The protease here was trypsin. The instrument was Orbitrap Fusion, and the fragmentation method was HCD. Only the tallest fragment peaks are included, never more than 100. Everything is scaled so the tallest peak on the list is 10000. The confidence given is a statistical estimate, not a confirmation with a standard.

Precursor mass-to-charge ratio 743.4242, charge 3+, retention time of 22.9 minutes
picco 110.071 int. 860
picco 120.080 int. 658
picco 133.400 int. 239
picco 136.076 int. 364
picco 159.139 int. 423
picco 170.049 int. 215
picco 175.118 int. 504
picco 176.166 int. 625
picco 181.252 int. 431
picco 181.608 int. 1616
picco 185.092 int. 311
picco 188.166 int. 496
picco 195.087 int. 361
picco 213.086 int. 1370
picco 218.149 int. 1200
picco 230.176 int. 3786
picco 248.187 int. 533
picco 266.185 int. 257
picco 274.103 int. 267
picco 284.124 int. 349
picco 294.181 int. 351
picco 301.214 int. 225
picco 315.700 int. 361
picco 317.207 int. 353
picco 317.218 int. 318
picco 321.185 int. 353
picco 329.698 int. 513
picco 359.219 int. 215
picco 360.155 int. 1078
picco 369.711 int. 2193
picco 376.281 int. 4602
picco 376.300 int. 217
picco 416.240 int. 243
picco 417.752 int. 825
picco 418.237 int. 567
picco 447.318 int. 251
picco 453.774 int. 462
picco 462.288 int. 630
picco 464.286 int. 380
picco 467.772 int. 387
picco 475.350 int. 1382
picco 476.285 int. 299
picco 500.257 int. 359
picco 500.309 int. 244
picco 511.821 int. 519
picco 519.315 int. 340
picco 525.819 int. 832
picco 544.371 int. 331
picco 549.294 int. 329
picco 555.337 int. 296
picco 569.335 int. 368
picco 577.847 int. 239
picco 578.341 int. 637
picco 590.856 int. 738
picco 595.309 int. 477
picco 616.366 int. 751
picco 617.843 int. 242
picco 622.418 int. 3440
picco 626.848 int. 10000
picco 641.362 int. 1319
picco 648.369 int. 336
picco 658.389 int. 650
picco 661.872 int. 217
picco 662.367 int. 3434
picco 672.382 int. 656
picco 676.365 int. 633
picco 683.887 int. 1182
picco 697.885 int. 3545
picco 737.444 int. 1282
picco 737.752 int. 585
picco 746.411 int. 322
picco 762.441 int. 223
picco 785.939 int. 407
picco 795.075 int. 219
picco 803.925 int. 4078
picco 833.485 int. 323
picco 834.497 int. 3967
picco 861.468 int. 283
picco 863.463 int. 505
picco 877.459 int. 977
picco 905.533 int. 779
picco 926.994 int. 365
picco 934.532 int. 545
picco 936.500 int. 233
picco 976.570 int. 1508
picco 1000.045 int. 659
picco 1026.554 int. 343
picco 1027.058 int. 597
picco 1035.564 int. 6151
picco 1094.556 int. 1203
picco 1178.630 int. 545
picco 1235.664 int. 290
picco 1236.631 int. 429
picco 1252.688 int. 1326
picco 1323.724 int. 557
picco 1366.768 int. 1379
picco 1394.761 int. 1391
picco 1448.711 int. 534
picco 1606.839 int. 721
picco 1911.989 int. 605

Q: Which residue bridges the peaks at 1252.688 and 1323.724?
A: The difference is 71.036, which corresponds to alanine (A), residue mass 71.037.

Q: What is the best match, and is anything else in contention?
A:
1. (+229.16)-SANRPPVVSDAAPDFVK(+229.16) (0.99)

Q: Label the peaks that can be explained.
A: 120.08 [F immonium], 185.09 [int PD-CO], 213.09 [int PD], 274.10 [int SDA], 284.12 [int APD], 294.18 [int PPV], 317.21 [b1], 321.19 [b4-NH3^2], 329.70 [b4^2], 360.16 [int PDF], 369.71 [b5-NH3^2], 376.28 [y1], 417.75 [y5^2], 418.24 [b6-NH3^2], 467.77 [b7-NH3^2], 475.35 [y2], 476.29 [b7^2], 525.82 [b8^2], 569.34 [b9^2], 595.31 [int PPVVSD], 617.84 [b10-H2O^2], 622.42 [y3], 626.85 [b10^2], 641.36 [b4-NH3], 658.39 [b4], 662.37 [b11^2], 697.89 [b12^2], 737.44 [y4], 737.75 [precursor-NH3^3], 746.41 [b13^2], 785.94 [y13^2], 803.93 [b14^2], 834.50 [y5], 877.46 [b15^2], 905.53 [y6], 926.99 [b16^2], 934.53 [b7-NH3], 976.57 [y7], 1178.63 [y9], 1235.66 [b10-NH3], 1252.69 [b10], 1323.72 [b11], 1366.77 [a12], 1394.76 [b12], 1606.84 [b14]

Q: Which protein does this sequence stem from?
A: Probable pyruvate-flavodoxin oxidoreductase (ydbK, P52647), residues 624 to 640.

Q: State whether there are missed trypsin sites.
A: No.

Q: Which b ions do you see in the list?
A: b1, b4, b7, b8, b9, b10, b11, b12, b13, b14, b15 and b16.

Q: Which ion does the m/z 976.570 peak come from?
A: m/z 976.570 is y7: the last 7 residues (AAPDFVK), charge 1+.